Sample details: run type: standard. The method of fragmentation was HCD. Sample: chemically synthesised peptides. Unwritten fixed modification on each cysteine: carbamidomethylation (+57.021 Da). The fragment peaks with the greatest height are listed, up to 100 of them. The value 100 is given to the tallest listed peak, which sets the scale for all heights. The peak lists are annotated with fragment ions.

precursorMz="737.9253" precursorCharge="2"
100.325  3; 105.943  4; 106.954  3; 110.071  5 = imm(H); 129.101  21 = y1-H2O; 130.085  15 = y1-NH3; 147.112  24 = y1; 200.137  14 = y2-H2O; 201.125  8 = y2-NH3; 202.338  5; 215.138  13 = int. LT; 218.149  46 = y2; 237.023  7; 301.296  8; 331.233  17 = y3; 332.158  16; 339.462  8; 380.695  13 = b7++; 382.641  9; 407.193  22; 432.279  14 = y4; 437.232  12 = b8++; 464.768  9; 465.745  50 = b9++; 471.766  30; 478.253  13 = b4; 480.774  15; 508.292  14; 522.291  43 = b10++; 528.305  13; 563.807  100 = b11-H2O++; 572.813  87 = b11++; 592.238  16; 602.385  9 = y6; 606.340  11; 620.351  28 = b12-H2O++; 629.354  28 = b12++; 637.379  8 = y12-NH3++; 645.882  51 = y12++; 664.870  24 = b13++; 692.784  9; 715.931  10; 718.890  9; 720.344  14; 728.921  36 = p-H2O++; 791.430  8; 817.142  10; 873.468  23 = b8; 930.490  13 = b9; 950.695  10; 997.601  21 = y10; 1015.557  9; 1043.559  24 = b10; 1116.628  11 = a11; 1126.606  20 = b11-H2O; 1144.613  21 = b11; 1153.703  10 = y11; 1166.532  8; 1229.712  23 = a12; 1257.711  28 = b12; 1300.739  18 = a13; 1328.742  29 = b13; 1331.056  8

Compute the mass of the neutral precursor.
A neutral mass of 1473.836 Da follows from (m/z − 1.00728) × 2.

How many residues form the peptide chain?
14 amino acid residues.

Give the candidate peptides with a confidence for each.
#1 SPHRPNAIGLTLAK (confident, 99%)

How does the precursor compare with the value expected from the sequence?
That is an error of -3.8 ppm, since the calculated m/z is 737.9281.

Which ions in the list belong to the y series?
y1, y2, y3, y4, y6, y10, y11 and y12.

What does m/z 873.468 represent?
You are looking at b8 at m/z 873.468, which corresponds to the first 8 residues (SPHRPNAI), charge 1+.

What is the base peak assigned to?
The peak at m/z 563.807 comes from b11-H2O++, that is, the first 11 residues (SPHRPNAIGLT), charge 2+ after loss of water.